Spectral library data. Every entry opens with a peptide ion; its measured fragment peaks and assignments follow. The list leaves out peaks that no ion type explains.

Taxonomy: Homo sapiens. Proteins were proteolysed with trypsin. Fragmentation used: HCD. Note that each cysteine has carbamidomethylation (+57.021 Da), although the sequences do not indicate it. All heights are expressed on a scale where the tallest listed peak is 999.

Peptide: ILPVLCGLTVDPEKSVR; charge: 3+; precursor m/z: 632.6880
169.13: I = 798 internal-PV-CO
173.13: I = 211 internal-TV-CO
197.13: I = 611 internal-PV
199.18: I = 693 a2+
201.12: I = 110 internal-TV
218.06: I = 72 internal-CG
227.17: I = 240 b2+
274.12: I = 114 internal-LC
310.21: I = 166 internal-LPV
331.14: I = 218 internal-LCG
358.21: I = 465 y6++
361.22: I = 94 y3+
415.72: I = 80 y7++
470.24: I = 79 internal-PVLC
489.31: I = 130 y4+
515.78: I = 76 y9++
527.26: I = 110 internal-PVLCG
557.30: I = 220 y15+++
600.83: I = 137 y11++
640.34: I = 107 internal-PVLCGL
680.84: I = 277 y12++
715.40: I = 999 y6+
737.38: I = 427 y13++
830.43: I = 319 y7+
835.44: I = 279 y15++
929.50: I = 199 y8+
1030.55: I = 344 y9+
1200.65: I = 259 y11+
1360.68: I = 151 y12+
1473.76: I = 87 y13+
Posterior probability: 99%

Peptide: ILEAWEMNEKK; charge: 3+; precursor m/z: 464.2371
129.10: I = 999 y1-H2O+
159.09: I = 581 W immonium
199.18: I = 541 a2+
227.17: I = 157 b2+
275.21: I = 163 y2+
314.17: I = 91 internal-LEA
474.22: I = 77 y7-NH3++
482.72: I = 66 y7++
518.25: I = 73 y8++
518.29: I = 139 y4+
573.76: I = 87 y9-H2O++
649.33: I = 255 y5+
760.36: I = 96 y6-H2O+
778.37: I = 377 y6+
964.45: I = 224 y7+
1035.49: I = 196 y8+
Posterior probability: 99%

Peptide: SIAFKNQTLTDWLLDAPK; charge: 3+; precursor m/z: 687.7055
120.08: I = 415 F immonium
129.10: I = 519 y1-H2O+
159.09: I = 228 W immonium
173.13: I = 999 a2+
201.12: I = 325 b2+
215.14: I = 98 internal-TL
244.17: I = 183 y2+
272.16: I = 73 b3+
315.20: I = 107 y3+
342.20: I = 36 internal-LLD
403.16: I = 57 internal-TDW
430.23: I = 81 y4+
543.31: I = 109 y5+
656.40: I = 116 y6+
842.48: I = 91 y7+
957.50: I = 105 y8+
1058.55: I = 171 y9+
1171.63: I = 54 y10+
1272.68: I = 41 y11+
1273.70: I = 45 y11+ isotope
Posterior probability: 99%

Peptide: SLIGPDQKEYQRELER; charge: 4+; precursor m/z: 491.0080
173.13: I = 999 a2+
175.12: I = 116 y1+
201.12: I = 220 b2+
213.09: I = 50 internal-PD
270.11: I = 61 internal-GPD
287.14: I = 26 y2-NH3+
304.16: I = 11 y2+
341.15: I = 13 internal-PDQ
398.17: I = 18 internal-GPDQ
497.26: I = 70 y7++
530.93: I = 345 y12+++
549.94: I = 673 y13+++
625.83: I = 142 y9++
681.35: I = 82 y10-NH3++
689.86: I = 196 y10++
738.86: I = 43 y11-NH3++
747.37: I = 249 y11++
795.90: I = 117 y12++
815.90: I = 26 y13-NH3++
824.41: I = 240 y13++
Posterior probability: 99%

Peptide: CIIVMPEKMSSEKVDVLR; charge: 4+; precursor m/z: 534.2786
133.04: I = 226 a1+
175.12: I = 259 y1+
185.16: I = 364 internal-IV-CO
213.16: I = 295 internal-IV
229.10: I = 151 internal-MP
246.13: I = 999 a2+
274.12: I = 250 b2+
355.19: I = 84 internal-PEK
387.20: I = 132 b3+
387.27: I = 166 y3+
486.23: I = 68 internal-MPEK
502.30: I = 254 y4+
506.60: I = 279 y13+++
601.36: I = 195 y5+
646.35: I = 168 y11++
710.87: I = 100 y12++
759.40: I = 604 y13++
824.92: I = 211 y14++
1032.56: I = 156 y9+
1163.60: I = 166 y10+
Posterior probability: 99%